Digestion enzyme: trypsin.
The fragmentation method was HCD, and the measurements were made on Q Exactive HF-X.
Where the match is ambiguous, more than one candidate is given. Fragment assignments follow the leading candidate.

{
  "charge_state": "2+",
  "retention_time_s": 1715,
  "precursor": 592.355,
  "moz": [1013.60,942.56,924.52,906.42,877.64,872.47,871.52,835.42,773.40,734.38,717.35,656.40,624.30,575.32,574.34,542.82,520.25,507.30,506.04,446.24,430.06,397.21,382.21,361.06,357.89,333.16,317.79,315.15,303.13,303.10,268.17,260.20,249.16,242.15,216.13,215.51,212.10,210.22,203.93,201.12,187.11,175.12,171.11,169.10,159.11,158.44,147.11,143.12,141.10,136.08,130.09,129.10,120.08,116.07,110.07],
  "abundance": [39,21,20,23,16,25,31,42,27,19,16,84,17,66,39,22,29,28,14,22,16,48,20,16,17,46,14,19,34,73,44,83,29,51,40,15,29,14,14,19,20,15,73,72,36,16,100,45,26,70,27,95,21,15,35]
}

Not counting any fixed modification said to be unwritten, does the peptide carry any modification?
None.

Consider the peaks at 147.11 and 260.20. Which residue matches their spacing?
A gap of 113.09 fits leucine or isoleucine (L/I), residue mass 113.08.

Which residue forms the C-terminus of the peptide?
Residue: lysine (K).

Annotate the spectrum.
* 147.11 = y1
* 129.10 = y1-H2O
* 656.40 = y6
* 260.20 = y2
* 171.11 = b2
* 242.15 = b3
* 397.21 = internal PAVE
* 143.12 = a2
* 268.17 = internal PAV
* 1013.60 = y10
* 871.52 = y8
* 507.30 = y10++
* 130.09 = y1-NH3
* 542.82 = y11++
* 942.56 = y9
* 924.52 = b10
* 382.21 = b5-H2O

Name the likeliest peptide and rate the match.
VAAASKPAVEIK - 99%

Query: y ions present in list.
y1, y2, y6, y8, y9, y10 and y11.